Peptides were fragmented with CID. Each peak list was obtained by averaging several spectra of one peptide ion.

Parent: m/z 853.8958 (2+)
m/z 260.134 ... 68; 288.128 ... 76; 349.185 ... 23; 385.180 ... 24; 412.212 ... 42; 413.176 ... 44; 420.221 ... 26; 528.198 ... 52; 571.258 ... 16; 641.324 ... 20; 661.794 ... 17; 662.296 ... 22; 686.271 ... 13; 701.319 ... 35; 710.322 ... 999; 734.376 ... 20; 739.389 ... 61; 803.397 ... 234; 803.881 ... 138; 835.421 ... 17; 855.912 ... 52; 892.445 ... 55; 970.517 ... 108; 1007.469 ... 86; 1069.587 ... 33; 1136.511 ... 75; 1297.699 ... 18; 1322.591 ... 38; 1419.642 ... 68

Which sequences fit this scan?
TWPWEDGTNSLAMAK [secure]

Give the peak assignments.
349.185 is y3, 420.221 is y4, 734.376 is y7, 835.421 is y8, 892.445 is y9, 1007.469 is y10, 1136.511 is y11, 1322.591 is y12, 661.794 is y12 2+, 1419.642 is y13, 710.322 is y13 2+, 288.128 is b2, 385.180 is b3, 571.258 is b4, 701.319 is y13-H2O 2+, 260.134 is a2, 413.176 is int PWE, 528.198 is int PWED, 686.271 is int PWEDGT, 662.296 is y12 2+ isotope